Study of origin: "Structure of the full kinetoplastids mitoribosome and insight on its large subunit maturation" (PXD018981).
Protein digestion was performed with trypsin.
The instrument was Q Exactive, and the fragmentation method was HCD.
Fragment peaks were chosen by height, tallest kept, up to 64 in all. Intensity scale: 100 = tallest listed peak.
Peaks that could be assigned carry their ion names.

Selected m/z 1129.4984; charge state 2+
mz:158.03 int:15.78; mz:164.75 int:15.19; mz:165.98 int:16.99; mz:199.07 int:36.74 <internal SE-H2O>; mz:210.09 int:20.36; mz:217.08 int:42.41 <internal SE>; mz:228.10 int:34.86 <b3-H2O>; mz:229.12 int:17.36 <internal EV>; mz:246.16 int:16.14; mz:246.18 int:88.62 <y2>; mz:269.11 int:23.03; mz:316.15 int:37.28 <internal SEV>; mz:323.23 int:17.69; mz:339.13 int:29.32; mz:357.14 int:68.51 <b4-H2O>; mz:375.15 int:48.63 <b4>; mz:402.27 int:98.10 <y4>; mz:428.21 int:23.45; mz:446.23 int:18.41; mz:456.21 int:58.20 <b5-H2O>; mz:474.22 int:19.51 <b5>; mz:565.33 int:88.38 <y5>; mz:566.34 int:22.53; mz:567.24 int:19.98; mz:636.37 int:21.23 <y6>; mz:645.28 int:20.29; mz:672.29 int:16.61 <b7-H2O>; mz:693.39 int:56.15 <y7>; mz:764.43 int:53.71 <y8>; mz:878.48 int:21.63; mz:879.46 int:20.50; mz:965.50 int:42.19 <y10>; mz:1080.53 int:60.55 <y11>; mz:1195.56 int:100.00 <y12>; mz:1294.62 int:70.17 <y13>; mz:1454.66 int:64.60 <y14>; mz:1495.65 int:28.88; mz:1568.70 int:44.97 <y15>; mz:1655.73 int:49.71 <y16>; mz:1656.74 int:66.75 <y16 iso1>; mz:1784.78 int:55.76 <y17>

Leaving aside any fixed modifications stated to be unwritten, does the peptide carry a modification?
Reportable modification: yes; carbamidomethylation on C9.

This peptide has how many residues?
Its length is 22 residues.

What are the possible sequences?
* GTSEVESNC(cam)VDDSNAGAYGVVK | high

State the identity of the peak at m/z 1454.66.
m/z 1454.66: y14, the last 14 residues (CVDDSNAGAYGVVK), charge 1+.

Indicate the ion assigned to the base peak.
m/z 1195.56, ion y12, the last 12 residues (DDSNAGAYGVVK), charge 1+.